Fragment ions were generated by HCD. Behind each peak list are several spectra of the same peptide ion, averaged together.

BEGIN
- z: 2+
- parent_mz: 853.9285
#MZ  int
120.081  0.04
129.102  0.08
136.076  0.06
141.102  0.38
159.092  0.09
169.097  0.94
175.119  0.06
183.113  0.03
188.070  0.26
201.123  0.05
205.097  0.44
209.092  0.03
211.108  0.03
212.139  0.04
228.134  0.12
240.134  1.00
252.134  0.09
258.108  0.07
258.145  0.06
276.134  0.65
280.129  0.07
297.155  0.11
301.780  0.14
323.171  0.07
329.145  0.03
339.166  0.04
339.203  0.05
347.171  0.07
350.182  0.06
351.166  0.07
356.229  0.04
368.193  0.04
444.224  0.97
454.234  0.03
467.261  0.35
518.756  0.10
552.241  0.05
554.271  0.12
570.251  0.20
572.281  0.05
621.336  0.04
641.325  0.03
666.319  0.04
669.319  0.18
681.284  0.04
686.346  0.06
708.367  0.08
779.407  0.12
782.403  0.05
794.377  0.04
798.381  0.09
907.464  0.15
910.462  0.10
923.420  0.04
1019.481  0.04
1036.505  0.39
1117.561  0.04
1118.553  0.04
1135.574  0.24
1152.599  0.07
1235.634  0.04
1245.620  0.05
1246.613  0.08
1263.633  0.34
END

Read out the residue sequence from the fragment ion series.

Charge 2+ and m/z 853.9285 put the neutral mass of the precursor at 1705.842 Da.

y-ion ladder, read starting at the C-terminus, from H2O plus a proton (19.018):
y1 205.097: +186.079 = W
y2 276.134: +71.037 = A
y3 347.171: +71.037 = A
y4 444.224: +97.053 = P
y5 572.281: +128.057 = Q
Last y ion to MH+: 1134.57 = a gap that this step does not resolve

b ladder, starting at 1.007 for a proton, read from the N-terminus:
b? 339.203: +338.196 = a gap that this step does not resolve
b? 467.261: +128.058 = Q
b? 621.336: +154.075 = tentatively G + P, order unknown
b? 708.367: +87.031 = S
b? 779.407: +71.040 = A
b? 907.464: +128.057 = Q
b? 1036.505: +129.041 = E
b? 1135.574: +99.069 = V
b? 1263.633: +128.059 = Q

Putting the steps together: {338.196}Q{154.075}SAQEVQPAAW. This is not a full sequence.

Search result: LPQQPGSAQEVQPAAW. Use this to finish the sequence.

- LPQ: calculated 338.195, observed 338.196
- PG: calculated 154.074, observed 154.075
Whole peptide: calculated 1705.842 Da, measured 1705.842.

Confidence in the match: 99%
Assignments: [(205.097, "y1"), (276.134, "y2"), (347.171, "y3"), (444.224, "y4"), (572.281, "y5"), (339.203, "b3"), (467.261, "b4"), (621.336, "b6"), (708.367, "b7"), (779.407, "b8"), (907.464, "b9"), (1036.505, "b10"), (1135.574, "b11"), (1263.633, "b12"), (1019.481, "b10-NH3"), (1117.561, "b11-H2O"), (1118.553, "b11-NH3"), (1245.620, "b12-H2O"), (1246.613, "b12-NH3"), (1235.634, "a12"), (141.102, "internal PA-CO"), (169.097, "internal PA"), (228.134, "internal VQ"), (240.134, "internal PAA"), (258.108, "internal QE"), (297.155, "internal QPA"), (329.145, "internal AQE"), (368.193, "internal QPAA"), (454.234, "internal EVQP"), (570.251, "internal PGSAQE"), (159.092, "immonium W")]